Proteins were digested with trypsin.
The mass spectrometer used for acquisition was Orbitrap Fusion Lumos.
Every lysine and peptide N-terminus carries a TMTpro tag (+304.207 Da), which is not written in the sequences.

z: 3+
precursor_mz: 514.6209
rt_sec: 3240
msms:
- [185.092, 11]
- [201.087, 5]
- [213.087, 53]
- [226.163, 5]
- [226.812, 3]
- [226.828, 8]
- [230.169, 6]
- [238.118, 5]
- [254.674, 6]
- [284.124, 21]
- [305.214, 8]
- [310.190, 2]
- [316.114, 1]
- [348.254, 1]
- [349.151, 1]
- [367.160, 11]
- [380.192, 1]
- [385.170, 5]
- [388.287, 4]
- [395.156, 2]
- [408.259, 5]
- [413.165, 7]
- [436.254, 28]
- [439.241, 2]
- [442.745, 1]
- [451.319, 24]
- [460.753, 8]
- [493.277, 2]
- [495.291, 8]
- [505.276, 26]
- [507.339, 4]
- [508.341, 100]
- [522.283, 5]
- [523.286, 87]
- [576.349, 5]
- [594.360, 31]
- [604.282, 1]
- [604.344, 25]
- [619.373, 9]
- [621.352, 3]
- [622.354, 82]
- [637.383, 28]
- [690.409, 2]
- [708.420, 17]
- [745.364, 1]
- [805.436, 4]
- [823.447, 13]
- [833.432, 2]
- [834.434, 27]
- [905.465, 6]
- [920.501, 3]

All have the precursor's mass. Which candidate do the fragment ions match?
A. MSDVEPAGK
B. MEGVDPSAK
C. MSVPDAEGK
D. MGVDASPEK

C = MSVPDAEGK. How many b and y ions does each candidate match? 6 for A, 3 for B, 14 for C and 4 for D.

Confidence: near certain
Marked peaks:
- y2, 508.341
- b2, 523.286
- b3, 622.354
- PD internal, 213.087
- a3, 594.360
- b1, 436.254
- y3, 637.383
- b5, 834.434
- b2-H2O, 505.276
- b3-H2O, 604.344
- y1, 451.319
- PDA internal, 284.124
- y4, 708.420
- y5, 823.447
- PD-CO internal, 185.092
- y3-H2O, 619.373
- y6^2, 460.753
- intact tag, 305.214
- a2, 495.291
- PDAE internal, 413.165
- y2^2, 254.674
- b6, 905.465
- y1^2, 226.163
- a1, 408.259
- AE internal, 201.087
- y5-H2O, 805.436
- y6, 920.501
- y3-H2O^2, 310.190
- y4-H2O, 690.409
- DAE internal, 316.114